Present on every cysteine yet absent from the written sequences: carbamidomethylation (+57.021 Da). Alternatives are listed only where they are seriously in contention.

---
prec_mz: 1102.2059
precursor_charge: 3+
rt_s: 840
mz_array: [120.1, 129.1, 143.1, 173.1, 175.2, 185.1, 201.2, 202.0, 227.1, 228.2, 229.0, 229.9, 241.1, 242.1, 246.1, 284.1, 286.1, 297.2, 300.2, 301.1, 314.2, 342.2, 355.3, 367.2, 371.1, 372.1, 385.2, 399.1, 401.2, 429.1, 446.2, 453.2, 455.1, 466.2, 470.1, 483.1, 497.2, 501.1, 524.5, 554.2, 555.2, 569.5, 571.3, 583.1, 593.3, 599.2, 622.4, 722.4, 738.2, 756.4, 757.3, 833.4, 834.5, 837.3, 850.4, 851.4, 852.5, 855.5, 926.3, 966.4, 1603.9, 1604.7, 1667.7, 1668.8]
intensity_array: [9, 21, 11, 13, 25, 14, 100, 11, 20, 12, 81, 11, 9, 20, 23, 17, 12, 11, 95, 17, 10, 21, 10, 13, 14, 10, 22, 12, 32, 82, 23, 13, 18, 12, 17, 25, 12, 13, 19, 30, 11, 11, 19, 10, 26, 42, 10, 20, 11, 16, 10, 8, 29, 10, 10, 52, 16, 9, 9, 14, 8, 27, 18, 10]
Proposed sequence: DLAEIGIAVGNNDVKQPEGTGM(+15.99)IDEEFTVAR 90%
Modified residues: oxidation on M22; Molecular formula: C140H226N38O52S; Calculated monoisotopic mass: 3303.5929 Da; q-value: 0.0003; Measured neutral mass: 3303.596 Da
Fragment matches: Imm-F (120.1), y3++ (173.1), y1 (175.2), a2 (201.2), b2 (229.0), y2 (246.1), y5++ (297.2), b3 (300.2), a4 (401.2), b4 (429.1), y4 (446.2), a6 (571.3), y5 (593.3), b6 (599.2), y6 (722.4), y7-H2O (833.4), y15++ (834.5), y7 (851.4), y7 M+1 (852.5), y8 (966.4), y15 (1667.7), y15 M+1 (1668.8)

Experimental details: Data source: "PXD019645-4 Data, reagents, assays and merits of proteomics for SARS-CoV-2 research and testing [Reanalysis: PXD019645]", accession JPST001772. Digestion enzyme: trypsin. Data acquired on Orbitrap Fusion Lumos. Fragment masses are of low resolution, good to about 0.5 m/z.